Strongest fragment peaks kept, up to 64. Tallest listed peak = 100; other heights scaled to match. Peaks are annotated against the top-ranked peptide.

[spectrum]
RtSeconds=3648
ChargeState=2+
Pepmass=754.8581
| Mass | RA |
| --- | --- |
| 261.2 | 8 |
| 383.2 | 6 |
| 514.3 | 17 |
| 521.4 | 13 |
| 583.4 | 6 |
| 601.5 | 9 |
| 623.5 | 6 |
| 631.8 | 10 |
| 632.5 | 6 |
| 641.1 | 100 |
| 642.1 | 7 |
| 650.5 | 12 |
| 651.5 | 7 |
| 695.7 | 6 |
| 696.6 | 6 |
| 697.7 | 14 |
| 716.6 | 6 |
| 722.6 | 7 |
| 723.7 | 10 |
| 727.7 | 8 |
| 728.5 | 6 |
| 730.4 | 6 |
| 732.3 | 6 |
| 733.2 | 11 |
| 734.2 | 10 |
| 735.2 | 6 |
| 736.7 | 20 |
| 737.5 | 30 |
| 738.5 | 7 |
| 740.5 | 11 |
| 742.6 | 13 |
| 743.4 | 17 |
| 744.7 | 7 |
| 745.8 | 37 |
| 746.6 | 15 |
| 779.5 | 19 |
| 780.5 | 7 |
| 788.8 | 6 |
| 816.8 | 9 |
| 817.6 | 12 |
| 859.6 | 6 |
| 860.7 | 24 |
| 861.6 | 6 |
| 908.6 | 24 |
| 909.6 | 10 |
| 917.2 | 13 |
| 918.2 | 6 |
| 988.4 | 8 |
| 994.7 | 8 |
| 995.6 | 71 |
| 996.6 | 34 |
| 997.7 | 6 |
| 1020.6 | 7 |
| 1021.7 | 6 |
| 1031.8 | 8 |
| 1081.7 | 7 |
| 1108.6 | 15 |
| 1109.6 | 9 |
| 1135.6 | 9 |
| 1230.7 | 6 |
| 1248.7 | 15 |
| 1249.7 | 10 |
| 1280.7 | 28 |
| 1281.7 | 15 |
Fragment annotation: y11^2+ 641.1; y8 995.6; precursor-H2O^2+ 745.8; y8 iso1 996.6; y11 1280.7; y7 908.6; y6 779.5; b5 514.3; y9 1108.6; y11 iso1 1281.7; b11 1248.7; y12^2+ 697.7; y4 521.4; y5 650.5; b11 iso1 1249.7; y7 iso1 909.6; b6 601.5; b10 1135.6; y9 iso1 1109.6; b9 988.4; y2 261.2; y6 iso1 780.5; y5 iso1 651.5; b8 859.6; y5-H2O 632.5; b6-H2O 583.4; b7 730.4; b4-H2O 383.2; b11-H2O 1230.7
Putative peptide: DLN(deam)GLSEEEFINK
Confidence in the match: probable
Other possibilities: none found
Modified residues: deamidation on N3
Calculated monoisotopic mass: 1507.7042 Da
Share of listed intensity explained: 60%
Order taken from the database: N3-G4, N12-K13

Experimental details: The sample was obtained from Clostridioides difficile 630. Experimental condition: strain: 630Δerm; material: cells; extract: cytosolic protein fraction; medium: brain heart infusion (BHI) complex medium; time: late exponential phase; internal standard: 15N-labelled cells grown on 15N-CDCM. The protease used was trypsin. Instrument = LTQ Orbitrap Velos; fragmentation = CID. Fragments were measured at unit resolution, so match them within 0.5 m/z.